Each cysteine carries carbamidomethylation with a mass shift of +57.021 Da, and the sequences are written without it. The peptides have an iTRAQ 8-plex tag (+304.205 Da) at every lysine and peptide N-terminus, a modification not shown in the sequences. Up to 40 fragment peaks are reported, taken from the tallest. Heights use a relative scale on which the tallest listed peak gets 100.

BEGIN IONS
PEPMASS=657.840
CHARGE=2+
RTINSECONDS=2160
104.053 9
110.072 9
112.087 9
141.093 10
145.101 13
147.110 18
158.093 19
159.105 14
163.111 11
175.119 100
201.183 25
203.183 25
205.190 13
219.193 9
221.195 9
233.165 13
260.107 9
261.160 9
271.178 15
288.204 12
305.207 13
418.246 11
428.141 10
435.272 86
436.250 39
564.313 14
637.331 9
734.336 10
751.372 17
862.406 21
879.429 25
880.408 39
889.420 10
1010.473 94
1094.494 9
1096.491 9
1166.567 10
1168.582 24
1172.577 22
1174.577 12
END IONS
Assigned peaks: 175.119 (y1), 435.272 (y3), 880.408 (b5), 436.250 (b1), 879.429 (y7), 862.406 (b5-H2O), 158.093 (y1-NH3), 751.372 (y6), 271.178 (y2-NH3), 564.313 (b2), 233.165 (internal-FL-CO), 288.204 (y2), 418.246 (y3-NH3), 112.087 (immonium R-NH3), 637.331 (y5), 104.053 (immonium M), 261.160 (internal-FL)
Rank 1: MQNSDFLR
Conf.: high, 99%
Formula: C49[13C]7H91N16[15N]O17S
Bonds covered: 6 of 7
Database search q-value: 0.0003

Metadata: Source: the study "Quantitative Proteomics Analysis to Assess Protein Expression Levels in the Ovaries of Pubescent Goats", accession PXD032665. In terms of species, the sample is from Capra hircus. Recorded for this sample: strain: Anhui white goat; material: ovary; itraq mix: prepubertal and pubertal ovaries. Protein digestion was performed with trypsin. Spectra were acquired on Q Exactive HF.